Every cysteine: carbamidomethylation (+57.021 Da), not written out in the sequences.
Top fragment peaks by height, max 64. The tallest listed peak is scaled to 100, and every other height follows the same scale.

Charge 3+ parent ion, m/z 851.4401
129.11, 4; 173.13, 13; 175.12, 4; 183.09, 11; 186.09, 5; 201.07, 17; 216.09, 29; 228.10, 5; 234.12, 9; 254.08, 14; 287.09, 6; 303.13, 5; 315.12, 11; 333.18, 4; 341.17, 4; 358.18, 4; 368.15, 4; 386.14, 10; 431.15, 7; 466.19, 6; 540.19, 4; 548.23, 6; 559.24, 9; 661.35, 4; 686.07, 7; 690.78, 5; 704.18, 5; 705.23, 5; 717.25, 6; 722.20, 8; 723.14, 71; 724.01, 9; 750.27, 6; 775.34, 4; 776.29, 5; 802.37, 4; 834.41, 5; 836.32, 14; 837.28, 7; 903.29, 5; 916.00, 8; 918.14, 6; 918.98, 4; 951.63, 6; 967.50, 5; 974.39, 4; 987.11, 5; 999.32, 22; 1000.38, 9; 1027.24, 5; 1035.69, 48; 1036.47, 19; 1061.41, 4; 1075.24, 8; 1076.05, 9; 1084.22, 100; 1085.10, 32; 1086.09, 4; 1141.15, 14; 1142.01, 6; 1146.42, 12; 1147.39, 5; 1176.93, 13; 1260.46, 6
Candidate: VTANPPAAARPDAASTSAQNLTNVSK [99%]
Modifications: none
Chemical formula: C106H178N34O39
Calculated monoisotopic mass: 2551.2990 Da
Share of listed intensity explained: 62%
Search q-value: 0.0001
Protein: Over compensating males, isoform A (ocm, Q9W198)
Protein positions: 2053-2078
Measured neutral mass: 2551.298 Da
Peak labels:
234.12: y_2
333.18: y_3
548.23: y_5
661.35: y_6
903.29: y_8
974.39: y_9
1061.41: y_10
802.37: y_16++
916.00: y_18++
951.63: y_19++
987.11: y_20++
1035.69: y_21++
1084.22: y_22++
723.14: y_22+++
1141.15: y_23++
1176.93: y_24++
201.07: b_2
386.14: b_4
722.20: b_8
129.11: y_1-H2O
216.09: y_2-H2O
315.12: y_3-H2O
1075.24: y_22-H2O++
183.09: b_2-H2O
254.08: b_3-H2O
368.15: b_4-H2O
776.29: b_9-NH3
173.13: a_2
358.18: a_4

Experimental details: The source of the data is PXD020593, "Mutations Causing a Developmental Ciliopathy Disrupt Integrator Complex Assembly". Species in the dataset: Drosophila melanogaster and Homo sapiens. Conditions of this sample: strain: S2. The enzyme used for digestion was trypsin. Instrument | Orbitrap Fusion. MS2 resolution: low (0.5 m/z tolerance).